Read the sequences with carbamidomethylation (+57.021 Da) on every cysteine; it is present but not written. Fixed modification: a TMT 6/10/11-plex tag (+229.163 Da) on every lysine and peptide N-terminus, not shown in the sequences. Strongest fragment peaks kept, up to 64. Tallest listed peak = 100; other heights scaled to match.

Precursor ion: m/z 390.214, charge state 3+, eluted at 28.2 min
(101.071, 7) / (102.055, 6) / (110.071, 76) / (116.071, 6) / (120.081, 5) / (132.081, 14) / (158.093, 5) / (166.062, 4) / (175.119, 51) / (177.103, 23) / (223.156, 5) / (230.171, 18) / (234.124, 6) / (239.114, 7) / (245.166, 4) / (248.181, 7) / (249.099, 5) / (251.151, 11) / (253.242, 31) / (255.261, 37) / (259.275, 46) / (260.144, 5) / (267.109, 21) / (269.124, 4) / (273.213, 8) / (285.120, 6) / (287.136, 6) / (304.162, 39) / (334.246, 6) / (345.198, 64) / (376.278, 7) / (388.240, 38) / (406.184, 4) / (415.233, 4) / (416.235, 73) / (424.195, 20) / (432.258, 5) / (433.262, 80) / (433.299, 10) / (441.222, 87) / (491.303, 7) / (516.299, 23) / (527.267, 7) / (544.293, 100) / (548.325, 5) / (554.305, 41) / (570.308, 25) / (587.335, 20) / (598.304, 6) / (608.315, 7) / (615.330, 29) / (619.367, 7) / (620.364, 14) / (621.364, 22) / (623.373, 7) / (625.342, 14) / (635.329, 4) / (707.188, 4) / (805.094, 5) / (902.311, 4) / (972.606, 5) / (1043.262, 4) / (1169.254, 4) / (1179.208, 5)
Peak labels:
mz,ion
175.119,y1 +R
304.162,y2 +E
441.222,y3 +H
554.305,y4 +L
625.342,y5 +A
345.198,b1 +D
416.235,b2 +A
544.293,b3 +Q
615.330,b4 +A
158.093,y1-NH3
287.136,y2-NH3
424.195,y3-NH3
608.315,y5-NH3
527.267,b3-NH3
598.304,b4-NH3
388.240,a2
516.299,a3
587.335,a4
223.156,internal LH-CO
239.114,internal HE-CO
249.099,internal HE-H2O
251.151,internal LH
267.109,internal HE
101.071,imm. Q
102.055,imm. E
110.071,imm. H
230.171,intact tag
Proposed peptides:
1. DAQALHER (firm, 99%)
PTMs: only the fixed ones
Formula: C46[13C]4H82N15[15N]O16
Monoisotopic mass: 1167.6199 Da
Bond coverage: 7 of 7
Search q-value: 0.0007

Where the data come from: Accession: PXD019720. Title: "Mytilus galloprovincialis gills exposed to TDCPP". Source species: Mytilus galloprovincialis. Conditions of this sample: run type: fraction series; material: gills; mixed conditions: control, solvent control (acetone) and TDCPP 10 µg/L at 7 and 28 days; extract: high pH reversed-phase peptide fraction; fraction: fraction 1. Protease for the digest: trypsin. Recorded on LTQ Orbitrap Elite.